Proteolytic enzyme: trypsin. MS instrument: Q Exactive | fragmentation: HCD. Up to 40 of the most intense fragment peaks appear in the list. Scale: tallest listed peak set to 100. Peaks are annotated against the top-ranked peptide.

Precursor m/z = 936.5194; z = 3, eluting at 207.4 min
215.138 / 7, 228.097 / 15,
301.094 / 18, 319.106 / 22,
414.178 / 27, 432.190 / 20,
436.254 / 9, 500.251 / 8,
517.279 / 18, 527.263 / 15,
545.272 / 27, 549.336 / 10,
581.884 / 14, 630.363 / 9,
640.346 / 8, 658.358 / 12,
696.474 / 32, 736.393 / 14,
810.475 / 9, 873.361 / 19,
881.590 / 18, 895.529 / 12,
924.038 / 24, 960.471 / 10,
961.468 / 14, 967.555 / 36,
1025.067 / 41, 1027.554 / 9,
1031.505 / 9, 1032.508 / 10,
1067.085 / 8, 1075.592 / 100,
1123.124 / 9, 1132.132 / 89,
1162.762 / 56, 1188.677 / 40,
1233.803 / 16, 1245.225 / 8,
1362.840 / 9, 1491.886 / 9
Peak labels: 215.138 TL internal, 301.094 b(3)-H2O+, 319.106 b(3)+, 414.178 b(4)-H2O+, 432.190 b(4)+, 517.279 a(5)+, 527.263 b(5)-H2O+, 545.272 b(5)+, 581.884 y(11)++, 630.363 a(6)+, 640.346 b(6)-H2O+, 658.358 b(6)+, 696.474 y(6)+, 810.475 y(15)++, 881.590 y(8)+, 895.529 y(17)++, 924.038 y(18)++, 961.468 b(9)+, 967.555 y(19)++, 1025.067 y(20)++, 1067.085 y(21)-NH3++, 1075.592 y(21)++, 1123.124 y(22)-H2O++, 1132.132 y(22)++, 1162.762 y(11)+, 1188.677 y(23)++, 1233.803 y(12)+, 1245.225 y(24)++, 1362.840 y(13)+, 1491.886 y(14)+
Candidate: GC(+57.02)TLLLTDSGGLQEEAPALGKPVLVLR - 90%
Modifications: carbamidomethylation on C2; Precursor mass error: +3.6 ppm; Bond coverage: 15 of 26